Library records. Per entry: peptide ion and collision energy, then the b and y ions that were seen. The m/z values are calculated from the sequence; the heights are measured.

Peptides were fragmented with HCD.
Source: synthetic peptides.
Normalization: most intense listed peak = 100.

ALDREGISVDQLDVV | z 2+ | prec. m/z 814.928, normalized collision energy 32
118.086,2.0 y1
185.128,10.0 b2
217.155,32.0 y2
300.155,4.0 b3
421.722,7.0 b8++
456.257,12.0 b4
471.256,3.0 b9++
528.770,33.0 b10++
585.299,13.0 b5
592.799,29.0 b11++
642.321,17.0 b6
649.341,13.0 b12++
706.854,14.0 b13++
755.405,100.0 b7
842.437,44.0 b8
941.505,99.0 b9
1056.532,89.0 b10
1184.591,60.0 b11
1297.675,18.0 b12
1412.702,65.0 b13

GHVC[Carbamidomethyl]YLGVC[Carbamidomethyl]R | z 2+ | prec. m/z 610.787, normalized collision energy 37
175.119,21.7 y1
195.088,100.0 b2
294.156,19.6 b3
335.150,3.3 y2
454.187,3.3 b4
491.239,15.2 y4
604.324,12.0 y5
767.387,15.2 y6
927.418,56.5 y7
1026.486,42.4 y8

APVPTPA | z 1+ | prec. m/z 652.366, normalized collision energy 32
169.097,14.0 b2
187.108,100.0 y2
268.166,11.0 b3
288.155,5.0 y3
365.218,3.0 b4
385.208,36.0 y4
466.266,8.0 b5
484.277,3.0 y5
581.329,1.0 y6

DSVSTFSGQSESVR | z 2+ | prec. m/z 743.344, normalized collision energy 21
175.119,13.0 y1
203.066,9.0 b2
274.187,5.0 y2
302.135,27.0 b3
361.219,18.0 y3
389.167,25.0 b4
490.214,4.0 b5
490.262,6.0 y4
498.741,5.0 y9++
549.265,5.0 y10++
577.294,30.0 y5
592.781,29.0 y11++
637.283,13.0 b6
642.315,23.0 y12++
685.831,1.0 y13++
705.353,12.0 y6
724.315,13.0 b7
762.374,64.0 y7
781.336,2.0 b8
849.406,100.0 y8
909.395,6.0 b9
996.474,62.0 y9
1097.522,33.0 y10
1125.469,3.0 b11
1184.554,52.0 y11
1212.501,1.0 b12
1283.623,1.0 y12
1311.570,1.0 b13

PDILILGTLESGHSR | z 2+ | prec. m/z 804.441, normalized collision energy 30
175.119,7.0 y1
213.087,40.0 b2
326.171,78.0 b3
439.255,63.0 b4
528.775,2.0 y10++
543.263,15.0 y5
552.339,30.0 b5
665.423,9.0 b6
672.306,14.0 y6
785.390,11.0 y7
886.438,17.0 y8
943.459,100.0 y9
1056.543,84.0 y10
1169.627,47.0 y11
1282.711,16.0 y12

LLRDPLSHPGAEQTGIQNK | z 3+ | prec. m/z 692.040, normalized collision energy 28
147.113,12.0 y1
261.156,13.0 y2
389.214,5.0 y3
466.769,17.0 b8++
498.303,22.0 b4
543.806,6.0 b10++
559.320,4.0 y5
571.794,100.0 y11++
579.325,7.0 b11++
640.323,5.0 y12++
643.846,8.0 b12++
660.367,6.0 y6
683.839,6.0 y13++
707.875,12.0 b13++
758.399,7.0 b14++
786.910,23.0 b15++
788.426,5.0 y7
788.908,11.0 y15++
795.472,19.0 b7
843.452,19.0 b16++
846.421,3.0 y16++
907.481,21.0 b17++
917.469,8.0 y8
932.531,68.0 b8
964.503,10.0 b18++
988.506,4.0 y9
1045.527,12.0 y10
1142.580,29.0 y11

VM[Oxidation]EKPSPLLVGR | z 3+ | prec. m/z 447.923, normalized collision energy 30
166.108,1.0 y3++
175.119,9.0 y1
222.650,4.0 y4++
232.140,20.0 y2
247.111,11.0 b2
301.154,3.0 b5++
327.719,18.0 y6++
331.209,66.0 y3
344.670,3.0 b6++
371.235,1.0 y7++
376.154,6.0 b3
393.197,25.0 b7++
419.761,6.0 y8++
444.293,100.0 y4
449.739,7.0 b8++
483.808,8.0 y9++
504.249,3.0 b4
548.330,5.0 y10++
557.377,31.0 y5
601.301,3.0 b5
621.847,35.0 y11++
654.430,21.0 y6
688.333,11.0 b6
741.462,6.0 y7
838.515,39.0 y8
898.470,9.0 b8
1011.554,2.0 b9

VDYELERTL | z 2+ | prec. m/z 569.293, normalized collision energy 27
132.102,22.0 y1
215.103,64.0 b2
233.150,9.0 y2
378.166,20.0 b3
389.251,23.0 y3
453.222,4.0 b7++
462.245,31.0 y7++
503.746,3.0 b8++
507.209,17.0 b4
518.293,61.0 y4
620.293,4.0 b5
631.377,100.0 y5
760.420,52.0 y6
905.436,6.0 b7
923.483,63.0 y7
1006.484,2.0 b8
1038.510,38.0 y8

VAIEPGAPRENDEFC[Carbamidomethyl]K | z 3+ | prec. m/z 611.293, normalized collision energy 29
147.113,2.0 y1
171.113,13.0 b2
284.197,7.0 b3
307.143,6.0 y2
413.239,2.0 b4
454.212,3.0 y3
583.254,4.0 y4
597.764,6.0 y9++
633.283,2.0 y10++
661.793,5.0 y11++
710.320,100.0 y12++
774.841,18.0 y13++
831.383,21.0 y14++
866.902,12.0 y15++
1194.521,2.0 y9
1419.632,2.0 y12

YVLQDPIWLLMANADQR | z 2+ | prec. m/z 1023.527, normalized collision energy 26
175.119,6.0 y1
263.139,56.0 b2
303.178,28.0 y2
376.223,23.0 b3
418.204,9.0 y3
489.242,11.0 y4
504.282,14.0 b4
603.284,30.0 y5
619.309,47.0 b5
674.322,46.0 y6
714.377,15.0 y12++
716.361,5.0 b6
771.890,4.0 y13++
805.362,68.0 y7
829.445,17.0 b7
835.920,8.0 y14++
892.462,19.0 y15++
918.446,68.0 y8
1015.525,19.0 b8
1031.530,60.0 y9
1128.609,14.0 b9
1217.609,56.0 y10
1241.693,8.0 b10
1330.694,7.0 y11
1372.733,3.0 b11
1427.746,100.0 y12
1443.771,2.0 b12
1542.773,34.0 y13
1670.832,7.0 y14
1783.916,3.0 y15